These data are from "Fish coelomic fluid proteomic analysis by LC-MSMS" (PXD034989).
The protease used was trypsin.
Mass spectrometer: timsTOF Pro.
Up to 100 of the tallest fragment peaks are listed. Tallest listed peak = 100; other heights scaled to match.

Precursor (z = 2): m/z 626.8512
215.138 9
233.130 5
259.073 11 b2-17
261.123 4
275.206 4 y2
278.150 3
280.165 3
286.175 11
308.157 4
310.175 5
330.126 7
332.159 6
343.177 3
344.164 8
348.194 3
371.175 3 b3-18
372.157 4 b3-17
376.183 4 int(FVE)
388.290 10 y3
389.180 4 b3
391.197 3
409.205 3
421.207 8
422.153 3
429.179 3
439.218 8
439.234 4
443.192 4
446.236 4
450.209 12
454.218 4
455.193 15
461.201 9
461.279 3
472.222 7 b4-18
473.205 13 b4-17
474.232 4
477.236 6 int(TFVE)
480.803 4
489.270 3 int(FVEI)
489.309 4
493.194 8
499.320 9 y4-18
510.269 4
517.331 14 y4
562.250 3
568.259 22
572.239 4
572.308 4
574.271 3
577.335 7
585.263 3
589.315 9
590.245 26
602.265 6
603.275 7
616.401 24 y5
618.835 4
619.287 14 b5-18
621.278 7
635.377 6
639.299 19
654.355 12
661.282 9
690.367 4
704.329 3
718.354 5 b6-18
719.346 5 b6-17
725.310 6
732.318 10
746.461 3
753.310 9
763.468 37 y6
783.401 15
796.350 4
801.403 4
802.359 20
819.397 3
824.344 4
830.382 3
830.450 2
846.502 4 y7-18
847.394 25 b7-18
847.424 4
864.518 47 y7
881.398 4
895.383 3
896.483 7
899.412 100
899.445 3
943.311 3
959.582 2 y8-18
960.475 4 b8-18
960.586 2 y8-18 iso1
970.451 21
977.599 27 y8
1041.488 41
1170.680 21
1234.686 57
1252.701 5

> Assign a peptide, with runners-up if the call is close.
1) QM(+15.99)LTFVEIKK (99%)

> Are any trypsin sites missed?
Missed sites: 1, after K9.

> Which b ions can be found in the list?
b3.

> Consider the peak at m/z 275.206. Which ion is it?
m/z 275.206 is assigned as y2, that is, the last 2 residues (KK), charge 1+.

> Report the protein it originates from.
Vitellogenin (vtg1, Q92093, Oncorhynchus mykiss), residues 260 to 269; number of other genes with the same peptide: 43.